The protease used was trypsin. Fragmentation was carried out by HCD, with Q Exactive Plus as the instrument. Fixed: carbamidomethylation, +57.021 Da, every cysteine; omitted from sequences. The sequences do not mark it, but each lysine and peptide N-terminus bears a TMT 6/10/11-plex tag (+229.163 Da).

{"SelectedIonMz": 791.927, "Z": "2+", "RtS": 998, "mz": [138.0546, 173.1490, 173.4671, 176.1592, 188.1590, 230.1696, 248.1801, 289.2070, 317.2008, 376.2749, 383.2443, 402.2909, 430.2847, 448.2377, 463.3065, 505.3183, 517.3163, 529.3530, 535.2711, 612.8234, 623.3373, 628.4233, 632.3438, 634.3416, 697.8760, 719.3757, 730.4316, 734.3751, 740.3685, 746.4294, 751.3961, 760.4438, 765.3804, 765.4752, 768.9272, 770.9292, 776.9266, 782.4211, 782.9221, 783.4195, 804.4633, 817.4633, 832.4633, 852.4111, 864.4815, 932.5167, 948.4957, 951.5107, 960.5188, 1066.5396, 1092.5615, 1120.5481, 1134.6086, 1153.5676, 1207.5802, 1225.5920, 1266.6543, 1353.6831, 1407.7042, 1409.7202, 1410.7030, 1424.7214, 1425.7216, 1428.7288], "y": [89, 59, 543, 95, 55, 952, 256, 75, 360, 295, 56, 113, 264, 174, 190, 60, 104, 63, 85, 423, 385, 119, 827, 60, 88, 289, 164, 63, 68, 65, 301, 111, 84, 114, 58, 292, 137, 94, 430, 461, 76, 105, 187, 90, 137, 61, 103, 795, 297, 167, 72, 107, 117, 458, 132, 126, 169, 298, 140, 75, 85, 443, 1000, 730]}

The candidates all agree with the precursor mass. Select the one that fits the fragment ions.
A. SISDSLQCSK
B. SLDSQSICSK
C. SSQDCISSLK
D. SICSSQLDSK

A
b and y ions matched: 18 for A, 12 for B, 4 for C and 8 for D.

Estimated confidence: 99%
Interpreted peaks: 230.1696 whole tag, 289.2070 a1, 317.2008 b1, 376.2749 y1, 402.2909 a2, 430.2847 b2, 463.3065 y2, 517.3163 b3, 623.3373 y3, 632.3438 b4, 719.3757 b5, 734.3751 y4-NH3, 751.3961 y4, 782.9221 prec-H2O++, 783.4195 prec-NH3++, 804.4633 a6, 832.4633 b6, 864.4815 y5, 932.5167 a7, 951.5107 y6, 960.5188 b7, 1066.5396 y7, 1120.5481 b8, 1153.5676 y8, 1207.5802 b9, 1266.6543 y9